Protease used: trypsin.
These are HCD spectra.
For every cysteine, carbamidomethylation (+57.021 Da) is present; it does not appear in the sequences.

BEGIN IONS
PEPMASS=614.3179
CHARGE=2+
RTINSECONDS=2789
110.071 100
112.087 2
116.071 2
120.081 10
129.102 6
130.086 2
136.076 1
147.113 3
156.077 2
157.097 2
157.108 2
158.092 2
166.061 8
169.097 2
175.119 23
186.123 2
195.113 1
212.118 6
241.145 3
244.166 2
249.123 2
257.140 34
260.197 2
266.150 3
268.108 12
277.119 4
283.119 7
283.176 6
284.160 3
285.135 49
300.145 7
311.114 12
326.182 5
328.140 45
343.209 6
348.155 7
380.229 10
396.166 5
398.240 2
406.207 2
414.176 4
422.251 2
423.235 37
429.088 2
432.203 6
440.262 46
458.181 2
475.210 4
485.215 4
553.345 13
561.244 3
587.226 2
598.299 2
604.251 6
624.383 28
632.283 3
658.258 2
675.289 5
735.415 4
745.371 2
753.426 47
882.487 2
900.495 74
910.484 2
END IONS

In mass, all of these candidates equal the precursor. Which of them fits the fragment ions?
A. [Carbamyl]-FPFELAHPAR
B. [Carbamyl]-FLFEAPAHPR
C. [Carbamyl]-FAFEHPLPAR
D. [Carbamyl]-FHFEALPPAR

D, that is, [Carbamyl]-FHFEALPPAR.

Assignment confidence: confident, 99%
Peak assignments: imm. H 110.07, y8+ 900.50, int(HF) 285.14, y7+ 753.43, y4+ 440.26, b2+ 328.14, y4-NH3+ 423.24, int(HF-CO) 257.14, y6+ 624.38, y1+ 175.12, y5+ 553.35, imm. F 120.08, a2+ 300.15, int(FEA) 348.16, b4+ 604.25, y3+ 343.21, int(HFE-H2O) 396.17, y3-NH3+ 326.18, b5+ 675.29, b3+ 475.21, int(HFEA) 485.22, y7-H2O+ 735.42, int(FE) 277.12, int(HFE) 414.18, int(PPA) 266.15, y4-H2O+ 422.25, y1-NH3+ 158.09, imm. R-NH3 112.09, int(PA) 169.10, y1-H2O+ 157.11, y8-H2O+ 882.49, int(FE-CO) 249.12, int(PP) 195.11